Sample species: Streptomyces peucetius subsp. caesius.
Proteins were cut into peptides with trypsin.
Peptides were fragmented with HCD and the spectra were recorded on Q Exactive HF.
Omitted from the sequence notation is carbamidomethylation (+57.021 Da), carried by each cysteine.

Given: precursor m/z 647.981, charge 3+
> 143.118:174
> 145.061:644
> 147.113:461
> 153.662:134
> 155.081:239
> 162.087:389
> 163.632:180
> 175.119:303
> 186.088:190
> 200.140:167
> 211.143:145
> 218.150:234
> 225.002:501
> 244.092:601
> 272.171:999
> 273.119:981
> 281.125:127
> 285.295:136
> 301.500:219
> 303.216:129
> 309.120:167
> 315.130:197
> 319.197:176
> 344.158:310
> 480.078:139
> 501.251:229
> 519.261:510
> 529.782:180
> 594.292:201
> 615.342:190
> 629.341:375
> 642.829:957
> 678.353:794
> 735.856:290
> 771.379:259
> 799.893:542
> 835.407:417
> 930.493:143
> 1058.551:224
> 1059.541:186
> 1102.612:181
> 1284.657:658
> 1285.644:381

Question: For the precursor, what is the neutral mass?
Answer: The value is 1940.921 Da, the product of (m/z − 1.00728) and 3.

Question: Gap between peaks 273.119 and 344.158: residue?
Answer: The distance between the peaks is 71.039, which fits the residue mass of alanine (A), 71.037.

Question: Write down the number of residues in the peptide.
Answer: It contains 21 residues.

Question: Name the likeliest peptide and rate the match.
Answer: SGQAGADAPEGAERPAASTAK (secure, 99%)

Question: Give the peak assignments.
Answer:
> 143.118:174 ?
> 145.061:644 b2
> 147.113:461 y1
> 153.662:134 ?
> 155.081:239 ?
> 162.087:389 ?
> 163.632:180 ?
> 175.119:303 ?
> 186.088:190 int(GQ)
> 200.140:167 y2-H2O
> 211.143:145 ?
> 218.150:234 y2
> 225.002:501 ?
> 244.092:601 int(GAD)
> 272.171:999 ?
> 273.119:981 b3
> 281.125:127 ?
> 285.295:136 ?
> 301.500:219 ?
> 303.216:129 ?
> 309.120:167 ?
> 315.130:197 int(AGAD)
> 319.197:176 y3
> 344.158:310 b4
> 480.078:139 ?
> 501.251:229 ?
> 519.261:510 ?
> 529.782:180 y11^2
> 594.292:201 ?
> 615.342:190 ?
> 629.341:375 ?
> 642.829:957 y13^2
> 678.353:794 y14^2
> 735.856:290 y15^2
> 771.379:259 y16^2
> 799.893:542 y17^2
> 835.407:417 y18^2
> 930.493:143 y9
> 1058.551:224 y11
> 1059.541:186 ?
> 1102.612:181 ?
> 1284.657:658 y13
> 1285.644:381 ?

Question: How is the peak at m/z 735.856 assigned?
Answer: m/z 735.856 corresponds to y15^2, i.e. the last 15 residues (DAPEGAERPAASTAK), charge 2+.

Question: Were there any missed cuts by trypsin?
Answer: None present.

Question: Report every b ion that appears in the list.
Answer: b2, b3 and b4.

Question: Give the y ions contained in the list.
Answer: y1, y2, y3, y9, y11, y13, y14, y15, y16, y17 and y18.